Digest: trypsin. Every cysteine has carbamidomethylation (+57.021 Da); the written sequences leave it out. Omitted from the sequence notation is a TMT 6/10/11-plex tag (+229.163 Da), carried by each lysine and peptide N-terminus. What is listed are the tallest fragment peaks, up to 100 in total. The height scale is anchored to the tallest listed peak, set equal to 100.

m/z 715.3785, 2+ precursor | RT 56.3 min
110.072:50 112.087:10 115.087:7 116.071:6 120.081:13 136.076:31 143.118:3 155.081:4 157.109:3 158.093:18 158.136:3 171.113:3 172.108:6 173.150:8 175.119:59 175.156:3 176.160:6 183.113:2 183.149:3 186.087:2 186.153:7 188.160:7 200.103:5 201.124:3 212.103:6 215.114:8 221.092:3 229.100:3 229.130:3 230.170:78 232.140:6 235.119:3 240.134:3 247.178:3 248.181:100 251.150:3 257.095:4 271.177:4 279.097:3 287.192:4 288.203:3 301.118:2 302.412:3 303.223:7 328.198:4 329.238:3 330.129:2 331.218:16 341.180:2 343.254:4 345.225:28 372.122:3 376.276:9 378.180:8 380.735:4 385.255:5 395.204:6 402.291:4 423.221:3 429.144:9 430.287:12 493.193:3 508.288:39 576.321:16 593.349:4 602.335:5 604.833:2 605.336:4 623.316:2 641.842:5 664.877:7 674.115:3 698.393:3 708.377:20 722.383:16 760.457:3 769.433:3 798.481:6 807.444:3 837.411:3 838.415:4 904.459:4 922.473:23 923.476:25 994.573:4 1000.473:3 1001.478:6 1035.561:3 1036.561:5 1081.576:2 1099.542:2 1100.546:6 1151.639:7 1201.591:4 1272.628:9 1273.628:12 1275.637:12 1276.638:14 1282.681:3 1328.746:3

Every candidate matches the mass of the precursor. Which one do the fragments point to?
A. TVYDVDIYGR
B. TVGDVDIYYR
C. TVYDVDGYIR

The peptide is TVYDVDIYGR (A). b and y ions with a match: 16 for A, 6 for B and 14 for C.

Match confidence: 0.99
Labelled peaks: imm R-NH3 at 112.087; imm Y at 136.076; y1-H2O at 157.109; y1-NH3 at 158.093; y1 at 175.119; y2-NH3 at 215.114; intact tag at 230.170; y2 at 232.140; a1 at 303.223; int(DVD) at 330.129; b1 at 331.218; y3-NH3 at 378.180; y3 at 395.204; a2 at 402.291; b2 at 430.287; int(YDVD) at 493.193; y4 at 508.288; b3 at 593.349; y5 at 623.316; b4 at 708.377; y6 at 722.383; b5 at 807.444; y7 at 837.411; b6-H2O at 904.459; b6 at 922.473; b6 isotope at 923.476; y8 at 1000.473; b7 at 1035.561; y9 at 1099.542